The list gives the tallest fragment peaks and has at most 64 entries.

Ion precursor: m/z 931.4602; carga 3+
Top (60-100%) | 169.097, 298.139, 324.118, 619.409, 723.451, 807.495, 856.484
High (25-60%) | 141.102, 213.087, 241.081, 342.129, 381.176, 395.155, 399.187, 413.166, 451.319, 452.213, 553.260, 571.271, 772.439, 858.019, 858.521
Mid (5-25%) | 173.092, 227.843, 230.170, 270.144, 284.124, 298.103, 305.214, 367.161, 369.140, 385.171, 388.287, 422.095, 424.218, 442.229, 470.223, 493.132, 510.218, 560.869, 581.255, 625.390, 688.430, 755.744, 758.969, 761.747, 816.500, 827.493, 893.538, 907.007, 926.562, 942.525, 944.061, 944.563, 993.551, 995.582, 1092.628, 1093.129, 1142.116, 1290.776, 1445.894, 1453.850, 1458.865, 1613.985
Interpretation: [Acetyl]-S[Phospho]ETAPAETATPAPVEK[TMTpro]S[Phospho]PAK[TMTpro] (90%); [Acetyl]-SET[Phospho]APAETATPAPVEK[TMTpro]S[Phospho]PAK[TMTpro] (5%)
Too few site-determining ions to place the modification firmly.
Modifications: acetylation on the N-terminus, phosphorylation on S1, a TMTpro tag on K16, phosphorylation on S17 and a TMTpro tag on K20; Precursor error: +0.3 ppm; Intensity explained: 68%; Cleavages seen: 6 of 19; Taxon: Homo sapiens; Precursor neutral mass: 2791.359 Da
Peak annotations, assuming the first:
m/z 141.10: int. AP-CO
m/z 169.10: int. AP
m/z 173.09: int. TA
m/z 241.08: b2-H3PO4
m/z 270.14: int. TAP
m/z 298.14: int. PAE
m/z 305.21: whole tag
m/z 342.13: b3-H3PO4
m/z 399.19: int. ETAP
m/z 413.17: b4-H3PO4
m/z 422.10: b3-H2O
m/z 451.32: y1
m/z 470.22: int. PAETA
m/z 493.13: b4-H2O
m/z 510.22: b5-H3PO4
m/z 560.87: y5-H3PO4^2
m/z 571.27: int. PAETAT
m/z 581.26: b6-H3PO4
m/z 619.41: y3
m/z 625.39: y6-H3PO4^2
m/z 688.43: y4-H3PO4
m/z 723.45: y8-H3PO4^2
m/z 758.97: y9-H3PO4^2
m/z 772.44: y8^2
m/z 807.50: y10-H3PO4^2
m/z 856.48: y10^2
m/z 858.02: y11-H3PO4^2
m/z 858.52: y11-H3PO4^2+i
m/z 893.54: y12-H3PO4^2
m/z 907.01: y11^2
m/z 926.56: int. PAPVEK[TMTpro]
m/z 942.53: y12^2
m/z 944.06: y13-H3PO4^2
m/z 944.56: y13-H3PO4^2+i
m/z 1092.63: y16-H3PO4^2
m/z 1093.13: y16-H3PO4^2+i
m/z 1445.89: y8-H3PO4
m/z 1613.99: y10-H3PO4

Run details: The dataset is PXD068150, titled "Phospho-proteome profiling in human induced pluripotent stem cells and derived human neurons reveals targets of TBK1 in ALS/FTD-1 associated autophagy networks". Organism of origin: Homo sapiens. Recorded for this sample: method: TMTpro 18-plex, Orbitrap HCD MS2. Digest: trypsin. MS/MS fragmentation: HCD.